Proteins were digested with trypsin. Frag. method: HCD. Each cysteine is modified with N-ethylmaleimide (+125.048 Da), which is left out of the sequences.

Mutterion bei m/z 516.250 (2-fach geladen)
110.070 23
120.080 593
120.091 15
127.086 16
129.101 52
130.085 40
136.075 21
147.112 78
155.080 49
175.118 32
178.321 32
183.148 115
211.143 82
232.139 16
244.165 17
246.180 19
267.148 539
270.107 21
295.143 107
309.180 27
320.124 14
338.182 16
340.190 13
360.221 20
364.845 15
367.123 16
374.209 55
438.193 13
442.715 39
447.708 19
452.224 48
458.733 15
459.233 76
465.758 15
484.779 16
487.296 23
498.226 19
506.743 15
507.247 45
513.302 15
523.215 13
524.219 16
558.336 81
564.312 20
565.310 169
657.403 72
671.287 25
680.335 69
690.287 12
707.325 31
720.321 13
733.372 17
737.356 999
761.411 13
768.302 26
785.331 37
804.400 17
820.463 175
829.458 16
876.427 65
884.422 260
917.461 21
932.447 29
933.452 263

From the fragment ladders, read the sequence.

The precursor m/z of 516.250 at charge 2+ translates to a neutral mass of 1030.485 Da.

Reading the y ions from the C-terminus, with water plus a proton (19.018) as the start:
y1 175.118: +156.100 = R
y2 338.182: +163.064 = Y
y3 452.224: +114.042 = N
y4 565.310: +113.086 = L/I
y5 680.335: +115.025 = D
y6 737.356: +57.021 = G
y7 884.422: +147.066 = F
From the final y ion to the full peptide (MH+): 147.07 = F

We match the spectrum to FFGDLNYR, calculated mass 1030.487 Da. Note that the steps do not separate L from I.

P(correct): 0.99
Fragment assignments: imm(F) 120.080; imm(Y) 136.075; y1+ 175.118; a2+ 267.148; b2+ 295.143; internal-FGD 320.124; y2+ 338.182; y7++ 442.715; y3+ 452.224; precursor-H2O++ 507.247; y4+ 565.310; y5+ 680.335; y6-NH3+ 720.321; y6+ 737.356; y7+ 884.422